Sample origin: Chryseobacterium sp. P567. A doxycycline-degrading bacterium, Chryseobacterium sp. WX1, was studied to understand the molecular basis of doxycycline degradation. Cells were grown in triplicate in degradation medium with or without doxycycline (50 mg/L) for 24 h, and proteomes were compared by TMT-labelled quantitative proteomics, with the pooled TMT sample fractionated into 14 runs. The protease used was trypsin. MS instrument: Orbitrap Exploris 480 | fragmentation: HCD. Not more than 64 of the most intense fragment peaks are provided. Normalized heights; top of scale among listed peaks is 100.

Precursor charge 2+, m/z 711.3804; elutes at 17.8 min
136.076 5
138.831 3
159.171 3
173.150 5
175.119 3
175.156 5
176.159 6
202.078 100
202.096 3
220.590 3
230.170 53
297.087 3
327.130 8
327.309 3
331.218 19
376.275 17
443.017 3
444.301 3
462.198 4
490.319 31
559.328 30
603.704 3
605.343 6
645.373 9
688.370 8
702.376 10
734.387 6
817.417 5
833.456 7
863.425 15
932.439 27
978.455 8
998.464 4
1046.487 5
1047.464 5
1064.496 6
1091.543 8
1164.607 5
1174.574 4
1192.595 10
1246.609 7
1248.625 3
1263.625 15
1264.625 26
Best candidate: [TMT6plex]-TLDEEN[Deamidated]NK[TMT6plex] (99%)
Mods: a TMT 6/10/11-plex tag on the N-terminus, deamidation on N6 and a TMT 6/10/11-plex tag on K8; Elemental formula: C54[13C]8H102N12[15N]2O23; Calculated mass: 1420.7451 Da; Precursor error: +0.8 ppm; Intensity explained: 49%; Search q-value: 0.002; Order taken from the database: none
Annotation: cleaved tag at 230.170; y_2 at 490.319; b_3 at 559.328; b_6 at 932.439; b_1 at 331.218; y_1 at 376.275; y_5 at 863.425; p-H2O²⁺ at 702.376; y_6 at 978.455; y_7 at 1091.543; b_4 at 688.370; y_4 at 734.387; y_3 at 605.343; b_7 at 1046.487; b_5 at 817.417; b_2 at 444.301